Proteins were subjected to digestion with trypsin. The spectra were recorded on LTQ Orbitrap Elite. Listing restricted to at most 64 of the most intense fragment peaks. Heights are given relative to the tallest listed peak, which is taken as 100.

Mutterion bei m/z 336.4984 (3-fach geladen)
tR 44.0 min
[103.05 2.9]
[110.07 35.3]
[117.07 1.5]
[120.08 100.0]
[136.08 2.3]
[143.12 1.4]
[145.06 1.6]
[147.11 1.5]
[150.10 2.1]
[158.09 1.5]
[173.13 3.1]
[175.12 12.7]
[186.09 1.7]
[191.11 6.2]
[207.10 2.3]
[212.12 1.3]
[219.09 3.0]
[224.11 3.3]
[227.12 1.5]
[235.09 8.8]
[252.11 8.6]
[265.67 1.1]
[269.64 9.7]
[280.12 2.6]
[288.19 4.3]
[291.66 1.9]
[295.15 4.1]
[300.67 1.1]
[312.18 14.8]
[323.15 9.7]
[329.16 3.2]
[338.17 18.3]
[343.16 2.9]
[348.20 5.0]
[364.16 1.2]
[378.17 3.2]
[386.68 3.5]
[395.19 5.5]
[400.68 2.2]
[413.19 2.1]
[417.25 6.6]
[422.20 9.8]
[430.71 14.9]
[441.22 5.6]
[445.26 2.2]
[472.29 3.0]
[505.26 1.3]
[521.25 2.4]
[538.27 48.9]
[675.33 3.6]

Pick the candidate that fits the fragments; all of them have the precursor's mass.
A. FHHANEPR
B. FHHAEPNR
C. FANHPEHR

C = FANHPEHR. Tally of matched b and y ions: 3 for A, 3 for B and 9 for C.

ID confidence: confident, 99%
Ion assignments: {"imm(H)": 110.07, "imm(F)": 120.08, "y1-NH3": 158.09, "y1": 175.12, "AN internal": 186.09, "y4++": 269.64, "y2-NH3": 295.15, "y2": 312.18, "ANH internal": 323.15, "y5-H2O++": 329.16, "y5++": 338.17, "HPE internal": 364.16, "y6-NH3++": 386.68, "y6++": 395.19, "y7-NH3++": 422.20, "y7++": 430.71, "y3": 441.22, "y4-NH3": 521.25, "y4": 538.27, "y5": 675.33}